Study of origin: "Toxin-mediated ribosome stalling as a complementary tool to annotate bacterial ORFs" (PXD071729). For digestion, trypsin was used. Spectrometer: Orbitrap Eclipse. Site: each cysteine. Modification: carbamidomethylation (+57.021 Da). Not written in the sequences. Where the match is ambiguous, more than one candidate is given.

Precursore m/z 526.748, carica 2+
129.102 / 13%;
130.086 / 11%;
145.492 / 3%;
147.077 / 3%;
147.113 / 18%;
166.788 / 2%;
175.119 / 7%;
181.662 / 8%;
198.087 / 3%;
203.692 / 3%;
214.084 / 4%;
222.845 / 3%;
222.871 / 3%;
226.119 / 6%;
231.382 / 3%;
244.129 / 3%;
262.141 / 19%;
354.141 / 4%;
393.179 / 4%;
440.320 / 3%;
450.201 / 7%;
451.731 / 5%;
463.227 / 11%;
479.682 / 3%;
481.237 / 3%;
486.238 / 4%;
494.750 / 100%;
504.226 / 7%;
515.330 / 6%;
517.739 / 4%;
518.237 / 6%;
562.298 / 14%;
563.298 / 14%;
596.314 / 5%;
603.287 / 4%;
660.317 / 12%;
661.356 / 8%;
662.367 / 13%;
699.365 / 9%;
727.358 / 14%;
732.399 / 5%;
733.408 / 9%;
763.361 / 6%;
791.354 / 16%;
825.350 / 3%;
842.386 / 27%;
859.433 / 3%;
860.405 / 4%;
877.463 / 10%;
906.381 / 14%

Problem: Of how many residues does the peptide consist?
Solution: The peptide has 9 residues.

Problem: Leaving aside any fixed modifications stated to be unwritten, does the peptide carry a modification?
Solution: Yes, it is modified: oxidation on M3.

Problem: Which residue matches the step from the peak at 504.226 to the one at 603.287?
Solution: Delta = 99.061; match: valine (V) (residue mass 99.068).

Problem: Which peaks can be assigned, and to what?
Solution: y1 at 147.113, y2 at 262.141, y3 at 393.179, y4 at 450.201, y7 at 825.350, b4 at 504.226, b5 at 603.287, b6 at 660.317, b7 at 791.354, b8 at 906.381, y1-H2O at 129.102, y1-NH3 at 130.086, y2-H2O at 244.129, b6-CH4SO at 596.314, b7-CH4SO at 727.358, b8-CH4SO at 842.386, a7 at 763.361, p-CH4SO²⁺ at 494.750, p-H2O²⁺ at 517.739, p-NH3²⁺ at 518.237

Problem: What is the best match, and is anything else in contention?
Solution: RAM[Oxidation]EVGMDK (almost certain)

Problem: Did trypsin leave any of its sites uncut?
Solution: 1 (after R1).

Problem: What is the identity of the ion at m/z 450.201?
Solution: m/z 450.201 is labelled y4, which refers to the last 4 residues (GMDK), charge 1+.